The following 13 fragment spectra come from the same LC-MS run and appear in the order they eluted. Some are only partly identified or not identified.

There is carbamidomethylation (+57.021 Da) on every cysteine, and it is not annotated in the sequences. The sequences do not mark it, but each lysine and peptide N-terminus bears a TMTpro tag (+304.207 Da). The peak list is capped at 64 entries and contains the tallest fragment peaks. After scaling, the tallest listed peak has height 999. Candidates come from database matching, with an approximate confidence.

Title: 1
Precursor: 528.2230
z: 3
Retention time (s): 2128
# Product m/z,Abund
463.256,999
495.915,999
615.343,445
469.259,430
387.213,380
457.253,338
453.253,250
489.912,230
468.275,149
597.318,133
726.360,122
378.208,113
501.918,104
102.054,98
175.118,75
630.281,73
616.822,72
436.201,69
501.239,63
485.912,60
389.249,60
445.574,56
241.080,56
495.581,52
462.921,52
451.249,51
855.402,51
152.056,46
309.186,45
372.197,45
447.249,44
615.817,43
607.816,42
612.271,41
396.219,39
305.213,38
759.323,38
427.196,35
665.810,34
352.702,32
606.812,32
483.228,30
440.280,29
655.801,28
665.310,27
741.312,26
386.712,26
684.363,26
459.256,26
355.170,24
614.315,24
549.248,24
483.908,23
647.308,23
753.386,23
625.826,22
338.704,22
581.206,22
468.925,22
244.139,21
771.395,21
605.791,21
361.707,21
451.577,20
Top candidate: YEEEEEQS[Phospho]R
Confidence: good
Next best: none found
Modified residues: phosphorylation on S8; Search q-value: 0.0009
Labelled peaks: 102.054 = immonium E | 175.118 = y1 | 244.139 = y2-H3PO4 | 305.213 = cleaved tag | 372.197 = y3-H3PO4 | 440.280 = a1 | 468.275 = b1 | 501.239 = y4-H3PO4 | 581.206 = y4-H2O | 597.318 = b2 | 630.281 = y5-H3PO4 | 726.360 = b3 | 759.323 = y6-H3PO4 | 855.402 = b4

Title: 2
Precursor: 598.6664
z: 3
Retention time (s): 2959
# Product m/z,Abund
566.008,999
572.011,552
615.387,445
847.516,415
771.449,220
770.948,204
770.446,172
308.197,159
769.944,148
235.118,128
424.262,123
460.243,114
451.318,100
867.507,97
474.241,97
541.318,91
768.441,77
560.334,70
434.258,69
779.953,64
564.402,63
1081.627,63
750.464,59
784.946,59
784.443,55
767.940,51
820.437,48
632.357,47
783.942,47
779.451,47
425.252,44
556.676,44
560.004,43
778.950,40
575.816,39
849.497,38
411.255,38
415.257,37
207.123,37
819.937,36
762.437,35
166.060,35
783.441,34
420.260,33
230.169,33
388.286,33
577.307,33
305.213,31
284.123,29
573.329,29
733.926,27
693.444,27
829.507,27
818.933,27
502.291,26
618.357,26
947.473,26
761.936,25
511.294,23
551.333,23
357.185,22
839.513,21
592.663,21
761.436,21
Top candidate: RAT[Phospho]PHPGELK
Confidence: firm
Next best: none found
Modified residues: phosphorylation on T3; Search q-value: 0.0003
Labelled peaks: 207.123 = internal-PH-CO | 235.118 = internal-PH | 284.123 = internal-PGE | 305.213 = cleaved tag | 308.197 = b3-H3PO4++ | 357.185 = b3++ | 415.257 = y5-H2O++ | 424.262 = y5++ | 425.252 = b5-H3PO4++ | 451.318 = y1 | 474.241 = b5++ | 502.291 = b7-H3PO4++ | 541.318 = y7++ | 564.402 = y2 | 566.008 = precursor-H3PO4+++ | 592.663 = precursor-H2O+++ | 615.387 = b3-H3PO4 | 618.357 = y9-H3PO4++ | 693.444 = y3 | 750.464 = y4 | 829.507 = y5-H2O | 847.516 = y5 | 849.497 = b5-H3PO4 | 947.473 = b5 | 1081.627 = y7

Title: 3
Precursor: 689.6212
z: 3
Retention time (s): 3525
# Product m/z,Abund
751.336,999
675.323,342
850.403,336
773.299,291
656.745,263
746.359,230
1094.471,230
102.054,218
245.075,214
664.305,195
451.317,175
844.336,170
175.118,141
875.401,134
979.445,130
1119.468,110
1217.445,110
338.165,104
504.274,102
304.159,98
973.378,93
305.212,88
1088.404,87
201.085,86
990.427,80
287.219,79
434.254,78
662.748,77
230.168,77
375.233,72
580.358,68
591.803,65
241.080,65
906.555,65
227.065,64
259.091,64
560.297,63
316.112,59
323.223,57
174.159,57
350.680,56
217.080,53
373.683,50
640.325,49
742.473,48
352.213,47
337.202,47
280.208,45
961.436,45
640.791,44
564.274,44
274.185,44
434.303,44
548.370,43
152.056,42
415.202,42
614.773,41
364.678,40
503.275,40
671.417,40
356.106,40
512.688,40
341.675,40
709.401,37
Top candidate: ES[Phospho]GDAEDEVSCETVR
Confidence: firm
Next best: none found
Modified residues: phosphorylation on S2; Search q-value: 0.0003
Labelled peaks: 102.054 = immonium E | 175.118 = y1 | 201.085 = internal-AE | 217.080 = internal-ED-CO | 227.065 = internal-ED-H2O | 245.075 = internal-ED | 274.185 = y2 | 305.212 = cleaved tag | 316.112 = internal-DAE | 375.233 = y3 | 434.254 = b1 | 503.275 = b2-H3PO4 | 504.274 = y4 | 560.297 = b3-H3PO4 | 664.305 = y5 | 675.323 = b4-H3PO4 | 746.359 = b5-H3PO4 | 751.336 = y6 | 773.299 = b4 | 844.336 = b5 | 850.403 = y7 | 875.401 = b6-H3PO4 | 961.436 = y8-H2O | 973.378 = b6 | 979.445 = y8 | 990.427 = b7-H3PO4 | 1088.404 = b7 | 1094.471 = y9 | 1119.468 = b8-H3PO4 | 1217.445 = b8

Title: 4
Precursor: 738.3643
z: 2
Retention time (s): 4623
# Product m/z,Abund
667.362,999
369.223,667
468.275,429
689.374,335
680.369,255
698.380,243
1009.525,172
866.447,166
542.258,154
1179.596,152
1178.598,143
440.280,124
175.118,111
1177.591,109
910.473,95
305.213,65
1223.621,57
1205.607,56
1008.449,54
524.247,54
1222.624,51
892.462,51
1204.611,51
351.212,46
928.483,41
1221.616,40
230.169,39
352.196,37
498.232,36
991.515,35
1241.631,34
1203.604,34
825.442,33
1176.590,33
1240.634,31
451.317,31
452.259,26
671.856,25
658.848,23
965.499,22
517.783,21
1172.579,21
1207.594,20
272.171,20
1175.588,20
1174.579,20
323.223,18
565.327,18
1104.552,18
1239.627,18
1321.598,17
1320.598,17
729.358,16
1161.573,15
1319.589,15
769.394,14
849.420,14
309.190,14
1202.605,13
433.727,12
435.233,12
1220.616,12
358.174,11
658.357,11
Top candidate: YPPYTT[Phospho]PPR
Confidence: good
Next best: none found
Modified residues: phosphorylation on T6; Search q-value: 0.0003
Labelled peaks: 175.118 = y1 | 272.171 = y2 | 305.213 = cleaved tag | 351.212 = y3-H2O | 352.196 = y3-NH3 | 358.174 = internal-PPY | 369.223 = y3 | 440.280 = a1 | 452.259 = y4-H3PO4 | 468.275 = b1 | 565.327 = b2 | 689.374 = precursor-H3PO4++ | 729.358 = precursor-H2O++ | 825.442 = b4 | 910.473 = y8-H3PO4 | 1008.449 = y8 | 1009.525 = b6-H3PO4

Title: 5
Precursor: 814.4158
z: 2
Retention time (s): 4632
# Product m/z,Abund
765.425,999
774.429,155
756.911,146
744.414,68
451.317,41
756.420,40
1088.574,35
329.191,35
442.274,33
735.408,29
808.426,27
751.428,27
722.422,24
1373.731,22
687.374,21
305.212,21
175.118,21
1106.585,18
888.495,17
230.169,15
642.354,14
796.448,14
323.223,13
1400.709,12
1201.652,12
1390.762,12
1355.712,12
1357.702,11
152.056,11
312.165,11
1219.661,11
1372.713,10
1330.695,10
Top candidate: NFRPS[Phospho]AELPGR
Confidence: good
Next best: none found
Modified residues: phosphorylation on S5; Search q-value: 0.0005
Labelled peaks: 175.118 = y1 | 305.212 = cleaved tag | 312.165 = y3-NH3 | 329.191 = y3 | 442.274 = y4 | 642.354 = y6 | 722.422 = b3 | 765.425 = precursor-H3PO4++ | 808.426 = y8-H3PO4 | 888.495 = b5-H3PO4 | 1088.574 = b7-H3PO4 | 1201.652 = b8-H3PO4

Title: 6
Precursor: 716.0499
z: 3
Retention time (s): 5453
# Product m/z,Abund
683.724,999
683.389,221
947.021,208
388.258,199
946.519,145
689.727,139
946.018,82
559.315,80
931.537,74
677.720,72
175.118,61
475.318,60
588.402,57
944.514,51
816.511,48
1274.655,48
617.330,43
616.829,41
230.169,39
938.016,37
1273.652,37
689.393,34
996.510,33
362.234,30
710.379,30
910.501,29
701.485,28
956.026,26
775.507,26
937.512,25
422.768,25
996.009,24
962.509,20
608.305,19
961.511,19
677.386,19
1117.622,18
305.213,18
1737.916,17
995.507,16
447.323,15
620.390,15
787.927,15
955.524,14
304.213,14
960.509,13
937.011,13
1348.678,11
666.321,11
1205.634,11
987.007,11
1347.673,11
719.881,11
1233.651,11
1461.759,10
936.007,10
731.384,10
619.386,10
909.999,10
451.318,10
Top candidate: GILLDDGSES[Phospho]PAKR
Confidence: firm
Next best: none found
Modified residues: phosphorylation on S10; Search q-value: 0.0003
Labelled peaks: 175.118 = y1 | 304.213 = y2++ | 305.213 = cleaved tag | 362.234 = b1 | 388.258 = y4++ | 422.768 = y5-H3PO4++ | 447.323 = a2 | 475.318 = b2 | 559.315 = y8-H3PO4++ | 588.402 = b3 | 608.305 = y8++ | 616.829 = y9-H3PO4++ | 617.330 = y9-H3PO4++ 13C | 683.389 = precursor-H3PO4+++ | 701.485 = b4 | 710.379 = precursor-NH3+++ | 775.507 = y4 | 816.511 = b5 | 931.537 = b6 | 1117.622 = y8-H3PO4 | 1273.652 = b10-H3PO4 | 1274.655 = b10-H3PO4 13C | 1347.673 = y10-H3PO4 | 1348.678 = y10-H3PO4 13C

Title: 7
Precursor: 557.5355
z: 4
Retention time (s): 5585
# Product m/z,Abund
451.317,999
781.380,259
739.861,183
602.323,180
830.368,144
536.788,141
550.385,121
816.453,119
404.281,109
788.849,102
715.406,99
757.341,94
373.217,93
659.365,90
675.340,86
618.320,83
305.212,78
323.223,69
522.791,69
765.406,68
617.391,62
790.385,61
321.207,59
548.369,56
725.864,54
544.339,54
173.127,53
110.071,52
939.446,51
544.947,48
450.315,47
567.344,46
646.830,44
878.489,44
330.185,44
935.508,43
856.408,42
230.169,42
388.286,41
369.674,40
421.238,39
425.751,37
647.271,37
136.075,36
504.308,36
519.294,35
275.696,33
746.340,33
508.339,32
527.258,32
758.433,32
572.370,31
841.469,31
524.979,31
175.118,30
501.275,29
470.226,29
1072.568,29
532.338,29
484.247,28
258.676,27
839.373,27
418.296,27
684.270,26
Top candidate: VYES[Phospho]IGHYGGETVK
Confidence: good
Next best: none found
Modified residues: phosphorylation on S4; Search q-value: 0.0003
Labelled peaks: 110.071 = immonium H | 136.075 = immonium Y | 275.696 = y2++ | 305.212 = cleaved tag | 404.281 = b1 | 451.317 = y1 | 536.788 = b7-H3PO4++ | 550.385 = y2 | 567.344 = b2 | 618.320 = b8-H3PO4++ | 646.830 = b9-H3PO4++ | 675.340 = b10-H3PO4++ | 739.861 = b11-H3PO4++ | 765.406 = b4-H3PO4 | 788.849 = b11++ | 790.385 = b12-H3PO4++ | 830.368 = b12-H2O++ | 839.373 = b12++ | 878.489 = b5-H3PO4 | 935.508 = b6-H3PO4 | 1072.568 = b7-H3PO4

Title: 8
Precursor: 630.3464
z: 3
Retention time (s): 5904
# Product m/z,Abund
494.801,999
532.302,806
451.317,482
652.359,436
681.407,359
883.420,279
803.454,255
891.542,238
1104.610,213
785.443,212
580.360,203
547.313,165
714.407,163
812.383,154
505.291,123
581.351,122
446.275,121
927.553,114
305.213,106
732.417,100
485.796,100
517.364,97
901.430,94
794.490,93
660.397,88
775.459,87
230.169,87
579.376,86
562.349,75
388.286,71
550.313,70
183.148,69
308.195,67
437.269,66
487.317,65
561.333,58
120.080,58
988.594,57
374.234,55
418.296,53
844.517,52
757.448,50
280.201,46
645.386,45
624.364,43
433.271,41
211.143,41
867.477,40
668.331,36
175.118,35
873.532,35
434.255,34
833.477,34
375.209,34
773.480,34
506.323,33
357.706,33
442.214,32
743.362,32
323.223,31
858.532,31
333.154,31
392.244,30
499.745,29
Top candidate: SLT[Phospho]GSAPPLTEK
Confidence: tentative
Next best: S[Phospho]LTGSAPPLTEK - speculative
These differ only in where the modification sits.
Labelled peaks under the best match: 183.148 = internal-PL-CO | 211.143 = internal-PL | 305.213 = cleaved tag | 308.195 = internal-PPL | 392.244 = b1 | 437.269 = y5-H2O++ | 446.275 = y5++ | 451.317 = y1 | 485.796 = y6-H2O++ | 487.317 = b2-H2O | 494.801 = y6++ | 562.349 = y2-H2O | 580.360 = y2 | 645.386 = b4-H3PO4 | 668.331 = b3-H2O | 681.407 = y3 | 732.417 = b5-H3PO4 | 743.362 = b4 | 794.490 = y4 | 803.454 = b6-H3PO4 | 812.383 = b5-H2O | 873.532 = y5-H2O | 883.420 = b6-H2O | 891.542 = y5 | 901.430 = b6 | 988.594 = y6

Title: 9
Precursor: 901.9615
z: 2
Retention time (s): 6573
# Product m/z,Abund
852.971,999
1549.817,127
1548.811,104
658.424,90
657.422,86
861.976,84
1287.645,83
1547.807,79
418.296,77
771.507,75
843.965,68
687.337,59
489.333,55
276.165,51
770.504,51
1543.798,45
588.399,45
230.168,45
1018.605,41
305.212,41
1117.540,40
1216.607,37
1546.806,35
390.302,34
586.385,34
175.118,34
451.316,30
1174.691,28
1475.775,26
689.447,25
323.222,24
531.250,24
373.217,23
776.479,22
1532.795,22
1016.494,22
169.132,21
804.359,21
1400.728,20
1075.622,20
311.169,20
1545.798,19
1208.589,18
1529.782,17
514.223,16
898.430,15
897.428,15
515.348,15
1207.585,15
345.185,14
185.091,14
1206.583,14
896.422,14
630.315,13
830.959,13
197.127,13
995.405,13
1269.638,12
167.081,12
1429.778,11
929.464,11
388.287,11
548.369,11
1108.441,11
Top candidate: LAVTSLEGVGES[Phospho]TR
Confidence: firm
Next best: none found
Modified residues: phosphorylation on S12; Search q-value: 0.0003
Labelled peaks: 175.118 = y1 | 276.165 = y2 | 305.212 = cleaved tag | 345.185 = y3-H3PO4 | 390.302 = a1 | 418.296 = b1 | 489.333 = b2 | 514.223 = y9++ | 531.250 = y5-H3PO4 | 588.399 = b3 | 630.315 = y6-H3PO4 | 687.337 = y7-H3PO4 | 689.447 = b4 | 776.479 = b5 | 852.971 = precursor-H3PO4++ | 929.464 = y9-H3PO4 | 1016.494 = y10-H3PO4 | 1018.605 = b7 | 1075.622 = b8 | 1117.540 = y11-H3PO4 | 1174.691 = b9 | 1216.607 = y12-H3PO4 | 1287.645 = y13-H3PO4 | 1429.778 = b12-H3PO4

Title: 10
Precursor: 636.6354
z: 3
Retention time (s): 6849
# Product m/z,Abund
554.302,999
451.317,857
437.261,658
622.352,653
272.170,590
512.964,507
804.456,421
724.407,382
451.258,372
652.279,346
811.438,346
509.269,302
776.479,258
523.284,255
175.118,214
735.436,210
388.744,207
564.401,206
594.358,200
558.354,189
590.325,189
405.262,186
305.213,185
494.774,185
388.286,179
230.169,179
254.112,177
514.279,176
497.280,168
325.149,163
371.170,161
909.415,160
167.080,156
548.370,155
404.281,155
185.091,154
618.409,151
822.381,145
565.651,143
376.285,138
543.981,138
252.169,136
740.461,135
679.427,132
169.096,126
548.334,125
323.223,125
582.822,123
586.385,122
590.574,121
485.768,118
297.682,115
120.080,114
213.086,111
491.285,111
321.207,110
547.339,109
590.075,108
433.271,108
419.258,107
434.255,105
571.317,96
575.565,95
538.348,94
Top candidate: M[Oxidation]GLLS[Phospho]PSGIGGVS[Phospho]PR
Confidence: firm
Next best: none found
Modified residues: oxidation on M1, phosphorylation on S5 and phosphorylation on S13; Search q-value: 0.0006
Labelled peaks: 175.118 = y1 | 272.170 = y2 | 305.213 = cleaved tag | 497.280 = y5-H3PO4 | 509.269 = b2 | 554.302 = y6-H3PO4 | 558.354 = b3-CH4SO | 594.358 = a3 | 622.352 = b3 | 652.279 = y6 | 724.407 = y8-H3PO4 | 735.436 = b4 | 804.456 = b5-H3PO4 | 811.438 = y9-H3PO4 | 822.381 = y8 | 909.415 = y9

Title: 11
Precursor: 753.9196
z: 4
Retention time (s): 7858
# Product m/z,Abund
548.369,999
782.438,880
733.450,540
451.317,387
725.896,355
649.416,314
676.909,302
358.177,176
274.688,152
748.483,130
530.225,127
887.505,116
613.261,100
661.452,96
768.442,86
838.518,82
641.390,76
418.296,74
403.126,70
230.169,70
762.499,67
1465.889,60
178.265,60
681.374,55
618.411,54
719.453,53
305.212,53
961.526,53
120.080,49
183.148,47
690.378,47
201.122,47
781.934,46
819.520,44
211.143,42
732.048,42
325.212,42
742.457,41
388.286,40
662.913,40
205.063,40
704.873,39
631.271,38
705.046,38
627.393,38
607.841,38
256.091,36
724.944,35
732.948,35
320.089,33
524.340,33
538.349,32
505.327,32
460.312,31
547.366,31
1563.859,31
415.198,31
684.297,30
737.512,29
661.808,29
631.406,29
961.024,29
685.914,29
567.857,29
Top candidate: KLS[Phospho]QSFALPIM[Oxidation]GDTAVTPK
Confidence: good
Next best: none found
Modified residues: phosphorylation on S3 and oxidation on M11; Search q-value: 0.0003
Labelled peaks: 120.080 = immonium F | 183.148 = internal-LP-CO | 201.122 = internal-VT | 205.063 = internal-M[Oxidation]G | 211.143 = internal-LP | 274.688 = y2++ | 305.212 = cleaved tag | 320.089 = internal-M[Oxidation]GD | 325.212 = y3++ | 358.177 = internal-PIM[Oxidation] | 415.198 = internal-PIM[Oxidation]G | 451.317 = y1 | 460.312 = b3-H3PO4++ | 524.340 = b4-H3PO4++ | 530.225 = internal-PIM[Oxidation]GD | 548.369 = y2 | 567.857 = b5-H3PO4++ | 607.841 = b5-H2O++ | 631.271 = internal-PIM[Oxidation]GDT | 631.406 = y3-H2O | 641.390 = b6-H3PO4++ | 649.416 = y3 | 676.909 = b7-H3PO4++ | 681.374 = b6-H2O++ | 690.378 = b6++ | 725.896 = b7++ | 733.450 = b8-H3PO4++ | 737.512 = b1 | 748.483 = y4 | 781.934 = y12++ | 782.438 = b8++ | 819.520 = y5 | 838.518 = b10-H3PO4++ | 887.505 = b10++ | 961.024 = b11++ | 961.526 = b11++ 13C | 1465.889 = b8-H3PO4 | 1563.859 = b8

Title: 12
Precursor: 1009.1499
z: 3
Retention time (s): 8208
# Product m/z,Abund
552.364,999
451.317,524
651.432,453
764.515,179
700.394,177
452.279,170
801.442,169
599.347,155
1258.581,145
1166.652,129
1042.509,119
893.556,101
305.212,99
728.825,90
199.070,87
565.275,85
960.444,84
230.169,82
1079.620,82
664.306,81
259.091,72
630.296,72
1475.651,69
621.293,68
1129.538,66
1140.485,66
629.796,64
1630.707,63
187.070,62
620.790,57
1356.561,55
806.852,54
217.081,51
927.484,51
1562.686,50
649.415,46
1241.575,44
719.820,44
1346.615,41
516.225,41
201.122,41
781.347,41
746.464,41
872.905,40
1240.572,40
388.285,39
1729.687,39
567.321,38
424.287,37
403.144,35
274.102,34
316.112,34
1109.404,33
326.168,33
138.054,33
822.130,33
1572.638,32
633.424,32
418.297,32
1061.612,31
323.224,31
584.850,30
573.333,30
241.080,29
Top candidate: FFTTGS[Phospho]DSESESSLSGEELVTK
Confidence: good
Next best: none found
Modified residues: phosphorylation on S6; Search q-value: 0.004
Labelled peaks: 187.070 = internal-GE | 199.070 = internal-SE-H2O | 201.122 = internal-SL | 217.081 = internal-SE | 241.080 = internal-EE-H2O | 259.091 = internal-EE | 274.102 = internal-SGE | 305.212 = cleaved tag | 316.112 = internal-GEE | 403.144 = internal-SGEE | 424.287 = a1 | 451.317 = y1 | 452.279 = b1 | 552.364 = y2 | 599.347 = b2 | 633.424 = y3-H2O | 651.432 = y3 | 700.394 = b3 | 764.515 = y4 | 801.442 = b4 | 893.556 = y5 | 927.484 = b6-H3PO4 | 1042.509 = b7-H3PO4 | 1061.612 = y7-H2O | 1079.620 = y7 | 1129.538 = b8-H3PO4 | 1140.485 = b7 | 1166.652 = y8 | 1258.581 = b9-H3PO4 | 1356.561 = b9 | 1572.638 = b11

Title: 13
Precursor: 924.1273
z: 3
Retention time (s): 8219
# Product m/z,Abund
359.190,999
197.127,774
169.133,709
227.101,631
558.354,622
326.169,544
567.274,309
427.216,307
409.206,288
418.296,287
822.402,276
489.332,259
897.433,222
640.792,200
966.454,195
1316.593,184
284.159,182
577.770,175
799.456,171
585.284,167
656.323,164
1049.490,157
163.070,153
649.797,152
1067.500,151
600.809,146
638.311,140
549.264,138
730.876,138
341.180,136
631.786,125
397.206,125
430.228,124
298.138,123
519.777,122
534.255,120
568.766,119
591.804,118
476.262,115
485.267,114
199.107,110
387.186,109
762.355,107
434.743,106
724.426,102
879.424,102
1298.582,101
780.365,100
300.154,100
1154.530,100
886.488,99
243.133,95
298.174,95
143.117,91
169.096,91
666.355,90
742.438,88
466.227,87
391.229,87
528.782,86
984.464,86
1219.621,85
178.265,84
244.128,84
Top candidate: LAS[Phospho]PSGSTSSGLEVVAPEVTSAPVSG
Confidence: good
Next best: none found
Modified residues: phosphorylation on S3; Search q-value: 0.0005
Labelled peaks: 163.070 = y2 | 244.128 = y3-H2O | 284.159 = internal-PVS | 298.138 = internal-APE | 300.154 = internal-GLE | 326.169 = internal-PEV | 341.180 = y4-H2O | 359.190 = y4 | 387.186 = internal-SGLE | 397.206 = internal-VAPE | 418.296 = b1 | 427.216 = internal-PEVT | 430.228 = y5 | 489.332 = b2 | 558.354 = b3-H3PO4 | 585.284 = internal-PEVTSA | 656.323 = b3 | 742.438 = b5-H3PO4 | 799.456 = b6-H3PO4 | 822.402 = b5-H2O | 879.424 = b6-H2O | 886.488 = b7-H3PO4 | 897.433 = b6 | 966.454 = b7-H2O | 984.464 = b7 | 1067.500 = b8-H2O | 1154.530 = b9-H2O | 1298.582 = b11-H2O | 1316.593 = b11

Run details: Conditions of this sample: fraction: 1. Proteins were subjected to digestion with trypsin. The peptide ions were fragmented by HCD.